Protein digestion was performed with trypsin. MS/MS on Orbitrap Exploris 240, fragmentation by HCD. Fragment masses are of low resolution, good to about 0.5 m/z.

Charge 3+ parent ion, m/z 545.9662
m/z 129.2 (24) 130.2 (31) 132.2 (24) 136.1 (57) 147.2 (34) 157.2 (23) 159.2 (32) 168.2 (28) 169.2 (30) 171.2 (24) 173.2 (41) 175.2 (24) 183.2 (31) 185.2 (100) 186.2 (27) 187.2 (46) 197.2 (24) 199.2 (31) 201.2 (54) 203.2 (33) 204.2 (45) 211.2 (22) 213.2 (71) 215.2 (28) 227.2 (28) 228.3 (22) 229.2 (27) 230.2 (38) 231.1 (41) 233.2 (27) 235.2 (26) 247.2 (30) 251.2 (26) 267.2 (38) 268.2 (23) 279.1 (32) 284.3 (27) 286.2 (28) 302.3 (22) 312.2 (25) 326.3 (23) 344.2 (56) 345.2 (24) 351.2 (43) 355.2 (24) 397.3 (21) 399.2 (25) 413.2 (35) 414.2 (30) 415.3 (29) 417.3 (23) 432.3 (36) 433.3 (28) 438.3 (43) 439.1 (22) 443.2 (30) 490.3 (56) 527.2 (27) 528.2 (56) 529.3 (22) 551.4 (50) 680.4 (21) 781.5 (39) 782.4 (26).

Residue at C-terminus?
The residue is lysine (K).

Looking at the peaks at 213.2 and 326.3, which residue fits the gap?
The step is 113.1; leucine or isoleucine (L/I) has residue mass 113.1 and matches it.

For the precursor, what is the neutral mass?
1634.877 Da, from (m/z − 1.00728) × 3.

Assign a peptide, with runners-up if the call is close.
IVLDDVSITELSFGK (confidence 99%)

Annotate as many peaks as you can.
- 147.2: y1
- 204.2: y2
- 351.2: y3
- 438.3: y4
- 551.4: y5
- 680.4: y6
- 781.5: y7
- 213.2: b2
- 326.3: b3
- 185.2: a2